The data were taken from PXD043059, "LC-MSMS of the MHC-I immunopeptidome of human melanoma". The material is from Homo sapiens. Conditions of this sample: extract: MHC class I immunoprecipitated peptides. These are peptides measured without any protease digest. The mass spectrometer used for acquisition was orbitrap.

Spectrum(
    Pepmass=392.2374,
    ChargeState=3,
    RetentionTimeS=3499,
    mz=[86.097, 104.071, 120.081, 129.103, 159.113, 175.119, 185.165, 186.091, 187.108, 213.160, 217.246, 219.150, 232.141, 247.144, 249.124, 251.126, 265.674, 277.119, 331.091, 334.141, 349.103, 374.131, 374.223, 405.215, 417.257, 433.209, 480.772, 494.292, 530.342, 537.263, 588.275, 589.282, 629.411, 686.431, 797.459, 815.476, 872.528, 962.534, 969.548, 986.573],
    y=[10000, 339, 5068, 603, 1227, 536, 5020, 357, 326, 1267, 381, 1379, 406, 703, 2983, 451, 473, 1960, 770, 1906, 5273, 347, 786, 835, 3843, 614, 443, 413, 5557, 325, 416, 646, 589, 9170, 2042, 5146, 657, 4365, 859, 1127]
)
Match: IVFEGVIGKGR (prob. 0.99)
Calculated monoisotopic mass: 1173.6870 Da; Precursor mass error: +2.9 ppm; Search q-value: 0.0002; Source protein: Neuropilin-2 (NRP2, O60462); Taxon: Homo sapiens; Measured neutral mass: 1173.690 Da
Peak labels: 86.097 [immonium L/I], 120.081 [immonium F], 175.119 [y1], 185.165 [a2], 213.160 [b2], 219.150 [VF-CO internal], 232.141 [y2], 247.144 [VF internal], 249.124 [FE-CO internal], 265.674 [y5++], 277.119 [FE internal], 334.141 [FEG internal], 417.257 [y4], 433.209 [VFEG internal], 530.342 [y5], 629.411 [y6], 686.431 [y7], 797.459 [b8-H2O], 962.534 [y9]